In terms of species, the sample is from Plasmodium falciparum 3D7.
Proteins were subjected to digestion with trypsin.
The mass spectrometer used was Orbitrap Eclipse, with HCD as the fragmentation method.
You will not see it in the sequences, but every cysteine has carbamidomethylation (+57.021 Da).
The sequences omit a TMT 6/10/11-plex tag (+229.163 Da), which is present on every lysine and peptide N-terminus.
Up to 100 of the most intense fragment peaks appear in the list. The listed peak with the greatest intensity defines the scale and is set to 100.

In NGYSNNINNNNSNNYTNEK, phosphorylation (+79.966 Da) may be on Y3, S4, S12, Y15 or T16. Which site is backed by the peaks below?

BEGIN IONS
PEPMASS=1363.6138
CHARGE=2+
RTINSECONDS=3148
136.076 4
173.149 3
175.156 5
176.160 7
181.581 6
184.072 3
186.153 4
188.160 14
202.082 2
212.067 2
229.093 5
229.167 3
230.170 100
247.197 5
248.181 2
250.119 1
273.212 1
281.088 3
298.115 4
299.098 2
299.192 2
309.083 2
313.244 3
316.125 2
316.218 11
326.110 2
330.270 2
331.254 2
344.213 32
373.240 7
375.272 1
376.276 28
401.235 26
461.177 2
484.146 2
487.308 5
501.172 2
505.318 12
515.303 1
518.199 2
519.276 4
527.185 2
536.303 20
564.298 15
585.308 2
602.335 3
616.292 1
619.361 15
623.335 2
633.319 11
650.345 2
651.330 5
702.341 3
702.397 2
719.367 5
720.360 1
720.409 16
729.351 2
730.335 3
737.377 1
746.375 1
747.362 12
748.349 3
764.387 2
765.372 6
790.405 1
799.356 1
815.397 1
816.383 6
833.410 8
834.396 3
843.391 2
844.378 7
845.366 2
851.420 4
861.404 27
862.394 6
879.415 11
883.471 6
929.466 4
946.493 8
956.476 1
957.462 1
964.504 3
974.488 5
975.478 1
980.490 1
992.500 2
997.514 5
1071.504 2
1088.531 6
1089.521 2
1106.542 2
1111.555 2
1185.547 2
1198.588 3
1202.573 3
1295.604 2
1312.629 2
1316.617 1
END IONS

Site = S12; peptide = NGYSNNINNNNS[Phospho]NNYTNEK. A modification at S12 accounts for y5 at 883.471, y6 at 997.514 and y7 at 1111.555, whereas one at Y15 does not. Take y4 at 720.409, y5 at 883.471 and y6 at 997.514: this evidence fits S12 and not T16. b4 at 651.330, b5 at 765.372 and b6 at 879.415 can be explained by S12 but not by S4.

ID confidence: probable, 85%
Competing matches: NGYS[Phospho]NNINNNNSNNYTNEK, outside chance, 15%
Peak identities under the best match: 376.276 (y1); 505.318 (y2); 619.361 (y3); 720.409 (y4); 883.471 (y5); 997.514 (y6); 1111.555 (y7); 344.213 (b1); 401.235 (b2); 564.298 (b3); 651.330 (b4); 765.372 (b5); 879.415 (b6); 992.500 (b7); 1106.542 (b8); 487.308 (y2-H2O); 602.335 (y3-NH3); 702.397 (y4-H2O); 980.490 (y6-NH3); 633.319 (b4-H2O); 747.362 (b5-H2O); 748.349 (b5-NH3); 861.404 (b6-H2O); 862.394 (b6-NH3); 974.488 (b7-H2O); 975.478 (b7-NH3); 1088.531 (b8-H2O); 1089.521 (b8-NH3); 1202.573 (b9-H2O); 1316.617 (b10-H2O); 316.218 (a1); 373.240 (a2); 536.303 (a3); 623.335 (a4); 737.377 (a5); 851.420 (a6); 964.504 (a7); 184.072 (internal SN-H2O); 202.082 (internal SN); 229.093 (internal NN); 298.115 (internal SNN-H2O); 316.125 (internal SNN); 136.076 (immonium Y); 230.170 (intact tag)